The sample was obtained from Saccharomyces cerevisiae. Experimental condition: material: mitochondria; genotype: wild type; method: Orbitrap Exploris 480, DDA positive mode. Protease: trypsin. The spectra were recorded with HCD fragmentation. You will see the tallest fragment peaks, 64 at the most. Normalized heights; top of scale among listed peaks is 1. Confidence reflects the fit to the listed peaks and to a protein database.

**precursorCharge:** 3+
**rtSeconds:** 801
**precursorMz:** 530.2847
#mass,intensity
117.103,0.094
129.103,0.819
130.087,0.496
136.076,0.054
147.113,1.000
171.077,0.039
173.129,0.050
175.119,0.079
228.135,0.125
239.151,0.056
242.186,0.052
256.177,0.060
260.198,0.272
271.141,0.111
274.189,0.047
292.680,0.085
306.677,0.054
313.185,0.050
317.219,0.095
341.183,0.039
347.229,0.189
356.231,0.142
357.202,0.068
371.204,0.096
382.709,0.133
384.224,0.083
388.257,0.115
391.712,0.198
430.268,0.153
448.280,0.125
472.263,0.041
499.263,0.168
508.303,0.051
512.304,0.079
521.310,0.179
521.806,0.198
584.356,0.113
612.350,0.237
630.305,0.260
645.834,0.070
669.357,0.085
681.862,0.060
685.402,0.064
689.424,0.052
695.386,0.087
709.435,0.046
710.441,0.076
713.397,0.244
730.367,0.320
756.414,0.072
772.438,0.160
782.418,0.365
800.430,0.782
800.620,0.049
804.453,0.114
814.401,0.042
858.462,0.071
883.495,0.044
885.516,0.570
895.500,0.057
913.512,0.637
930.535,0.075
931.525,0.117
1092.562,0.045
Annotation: 175.12 = y1+ +R, 730.37 = y6+, 858.46 = y7+ +K, 1092.56 = y9+ +AY, 645.83 = y11++ +PT, 228.14 = b2+ +VQ, 136.08 = immonium Y
Suggested sequence: VQAPTAYKPSYAHR (80%)
Measured neutral mass: 1587.832 Da